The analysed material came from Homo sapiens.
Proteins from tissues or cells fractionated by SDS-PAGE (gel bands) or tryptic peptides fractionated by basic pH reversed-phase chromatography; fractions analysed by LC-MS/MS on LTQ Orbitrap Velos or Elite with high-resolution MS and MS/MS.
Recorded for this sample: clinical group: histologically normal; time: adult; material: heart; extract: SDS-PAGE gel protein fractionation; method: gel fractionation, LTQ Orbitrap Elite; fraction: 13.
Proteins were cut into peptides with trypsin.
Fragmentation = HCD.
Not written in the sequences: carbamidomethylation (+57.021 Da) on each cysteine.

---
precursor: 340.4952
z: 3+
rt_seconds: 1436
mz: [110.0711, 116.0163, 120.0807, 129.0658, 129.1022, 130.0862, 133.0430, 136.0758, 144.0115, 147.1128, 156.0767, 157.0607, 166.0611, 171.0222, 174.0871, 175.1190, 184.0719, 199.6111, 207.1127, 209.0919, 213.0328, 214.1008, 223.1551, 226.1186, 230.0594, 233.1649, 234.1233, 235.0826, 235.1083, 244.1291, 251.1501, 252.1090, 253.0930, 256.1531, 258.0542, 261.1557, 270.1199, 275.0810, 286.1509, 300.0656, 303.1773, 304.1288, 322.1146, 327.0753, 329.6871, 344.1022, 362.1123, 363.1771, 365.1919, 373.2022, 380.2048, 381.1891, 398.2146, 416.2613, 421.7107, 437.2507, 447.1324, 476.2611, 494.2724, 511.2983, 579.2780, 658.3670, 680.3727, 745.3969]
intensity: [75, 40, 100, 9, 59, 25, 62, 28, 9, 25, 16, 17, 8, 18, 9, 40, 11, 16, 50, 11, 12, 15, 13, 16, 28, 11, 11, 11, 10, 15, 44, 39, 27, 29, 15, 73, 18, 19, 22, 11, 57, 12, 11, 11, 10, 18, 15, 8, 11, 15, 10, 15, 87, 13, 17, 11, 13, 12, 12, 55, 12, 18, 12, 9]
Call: CNSFLHNK, firm, 99%
Theoretical neutral mass: 1018.4654 Da | Precursor mass error: -1.6 ppm | Protein: Mitogen-activated protein kinase kinase kinase 20 (MAP3K20, Q9NYL2) | Protein's organism: Homo sapiens | Stretches of unproven order: C1-N2
What each peak is:
- 110.07: imm. H
- 120.08: imm. F
- 129.10: y1-H2O
- 130.09: y1-NH3
- 133.04: a1
- 147.11: y1
- 199.61: y3(2+)
- 207.11: internal-SF-CO
- 223.16: internal-LH-CO
- 235.11: internal-SF
- 244.13: y2-NH3
- 251.15: internal-LH
- 252.11: internal-HN
- 256.15: y4(2+)
- 258.05: b2-NH3
- 261.16: y2
- 275.08: b2
- 329.69: y5(2+)
- 344.10: b3-H2O
- 362.11: b3
- 365.19: internal-LHN
- 373.20: y6(2+)
- 380.20: y3-H2O
- 381.19: y3-NH3
- 398.21: y3
- 421.71: y7-NH3(2+)
- 494.27: y4-NH3
- 511.30: y4
- 658.37: y5
- 745.40: y6